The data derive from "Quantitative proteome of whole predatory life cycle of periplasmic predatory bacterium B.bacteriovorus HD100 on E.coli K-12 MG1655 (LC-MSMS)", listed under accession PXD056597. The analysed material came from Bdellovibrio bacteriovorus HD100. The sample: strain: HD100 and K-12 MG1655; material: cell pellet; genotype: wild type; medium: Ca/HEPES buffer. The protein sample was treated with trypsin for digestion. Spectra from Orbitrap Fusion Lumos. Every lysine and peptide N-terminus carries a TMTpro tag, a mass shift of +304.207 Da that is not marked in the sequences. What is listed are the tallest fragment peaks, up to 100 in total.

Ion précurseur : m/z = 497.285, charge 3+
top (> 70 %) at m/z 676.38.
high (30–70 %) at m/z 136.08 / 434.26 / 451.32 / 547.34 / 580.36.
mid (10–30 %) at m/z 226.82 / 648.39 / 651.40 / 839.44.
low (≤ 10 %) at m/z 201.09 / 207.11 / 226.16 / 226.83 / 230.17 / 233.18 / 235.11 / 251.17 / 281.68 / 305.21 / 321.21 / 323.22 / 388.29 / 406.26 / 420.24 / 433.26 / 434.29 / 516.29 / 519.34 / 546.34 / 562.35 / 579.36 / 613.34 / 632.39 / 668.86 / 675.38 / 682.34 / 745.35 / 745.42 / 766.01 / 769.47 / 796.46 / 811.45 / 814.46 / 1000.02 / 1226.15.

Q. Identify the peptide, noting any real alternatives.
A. EIEYAEK
Est. probability: 99%

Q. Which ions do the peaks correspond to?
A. Y immonium = 136.08, internal AE = 201.09, internal YA-CO = 207.11, y1++ = 226.16, internal YA = 235.11, y2-H2O++ = 281.68, tag ion = 305.21, a1 = 406.26, b1 = 434.26, y1-NH3 = 434.29, y1 = 451.32, a2 = 519.34, b2 = 547.34, y2-H2O = 562.35, y2 = 580.36, a3 = 648.39, y3 = 651.40, b3 = 676.38, parent++ = 745.42, a4 = 811.45, y4 = 814.46, b4 = 839.44

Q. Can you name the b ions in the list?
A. b1, b2, b3 and b4.